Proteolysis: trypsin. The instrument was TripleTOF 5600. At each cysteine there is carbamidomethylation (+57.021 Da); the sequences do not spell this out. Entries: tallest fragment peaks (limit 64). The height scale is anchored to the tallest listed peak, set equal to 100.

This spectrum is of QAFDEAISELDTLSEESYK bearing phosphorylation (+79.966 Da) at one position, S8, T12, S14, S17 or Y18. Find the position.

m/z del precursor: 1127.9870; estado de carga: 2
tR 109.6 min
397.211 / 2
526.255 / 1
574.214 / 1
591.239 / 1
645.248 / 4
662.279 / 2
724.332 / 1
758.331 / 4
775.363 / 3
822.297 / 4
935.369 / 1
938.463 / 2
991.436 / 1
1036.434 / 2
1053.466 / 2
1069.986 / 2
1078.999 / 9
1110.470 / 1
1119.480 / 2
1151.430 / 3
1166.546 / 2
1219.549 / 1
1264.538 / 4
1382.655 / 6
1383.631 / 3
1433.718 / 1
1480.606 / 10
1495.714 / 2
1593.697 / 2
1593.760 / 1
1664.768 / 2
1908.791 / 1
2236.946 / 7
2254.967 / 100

Judged by y6 at 822.297 and y7 at 935.369, the fit is to S14 and not to T12. Compatible with y3 at 397.211 and y4 at 526.255: S14. Not compatible: S17. S14 fits y3 at 397.211 and y4 at 526.255; the alternative, Y18, fails to. Site = S14; peptide = QAFDEAISELDTLS(ph)EESYK.

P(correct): 95%
Fragment ions: {"y3": 397.211, "y4": 526.255, "y6": 822.297, "y7": 935.369, "y8": 1036.434, "y9": 1151.430, "y10": 1264.538, "y12": 1480.606, "y13": 1593.697, "y16": 1908.791, "b5": 591.239, "b6": 662.279, "b7": 775.363, "b9": 991.436, "b11": 1219.549, "y8-H3PO4": 938.463, "y9-H3PO4": 1053.466, "y10-H3PO4": 1166.546, "y12-H3PO4": 1382.655, "y13-H3PO4": 1495.714, "b5-NH3": 574.214, "b6-NH3": 645.248, "b7-NH3": 758.331, "p-H3PO4++": 1078.999, "p-NH3++": 1119.480, "p": 2254.967}